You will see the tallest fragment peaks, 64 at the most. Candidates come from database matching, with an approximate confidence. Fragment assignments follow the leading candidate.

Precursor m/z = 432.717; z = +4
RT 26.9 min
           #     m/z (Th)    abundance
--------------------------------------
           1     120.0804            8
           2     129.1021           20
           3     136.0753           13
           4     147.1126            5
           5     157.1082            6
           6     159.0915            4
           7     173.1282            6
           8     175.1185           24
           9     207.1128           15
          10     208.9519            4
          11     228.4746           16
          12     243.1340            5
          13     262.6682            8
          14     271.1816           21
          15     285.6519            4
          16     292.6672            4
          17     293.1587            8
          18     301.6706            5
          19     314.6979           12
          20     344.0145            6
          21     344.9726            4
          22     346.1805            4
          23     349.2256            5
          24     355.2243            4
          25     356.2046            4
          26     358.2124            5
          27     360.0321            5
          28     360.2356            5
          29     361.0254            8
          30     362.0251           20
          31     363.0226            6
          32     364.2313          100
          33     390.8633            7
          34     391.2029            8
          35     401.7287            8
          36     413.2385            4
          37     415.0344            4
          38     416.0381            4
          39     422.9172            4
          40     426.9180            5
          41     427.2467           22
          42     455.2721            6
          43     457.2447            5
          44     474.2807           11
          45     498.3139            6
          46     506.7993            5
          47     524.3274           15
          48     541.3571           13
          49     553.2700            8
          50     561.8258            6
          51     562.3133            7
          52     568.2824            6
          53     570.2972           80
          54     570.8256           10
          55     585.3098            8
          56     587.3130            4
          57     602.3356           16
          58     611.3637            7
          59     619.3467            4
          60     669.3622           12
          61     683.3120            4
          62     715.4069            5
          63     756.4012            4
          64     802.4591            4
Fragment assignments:
- 147.11: y1+ +K
- 360.24: y3+ +GR
- 474.28: y4+ +N
- 602.34: y5+ +Q
- 301.67: y5++
- 358.21: y6++ +L
- 802.46: y7+ +S
- 401.73: y7++
- 391.20: b3+ +SFR
- 683.31: b5+ +YE
- 129.10: y1-H2O+
- 457.24: y4-NH3+
- 585.31: y5-NH3+
- 293.16: y5-NH3++
- 207.11: a2+
- 120.08: Imm-F
- 136.08: Imm-Y
Possible peptides:
  SFRYENESLQNGRK: almost certain, 99%
Mods: none; Formula: C73H114N24O25; Monoisotopic mass: 1726.8387 Da; Bond coverage: 8 of 13; Species: Homo sapiens; Order not shown by the fragments: S1-R3, Y4-E5, N6-E7, G12-R13

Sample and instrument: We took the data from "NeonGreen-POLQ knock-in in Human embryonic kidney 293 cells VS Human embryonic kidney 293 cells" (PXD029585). Sample from Homo sapiens. Experimental condition: strain: HEK-293T; material: nuclear extract; extract: mNeonGreen-Trap immunoprecipitation. The peptides result from digestion with trypsin. Data were collected with HCD fragmentation on Orbitrap Exploris 480.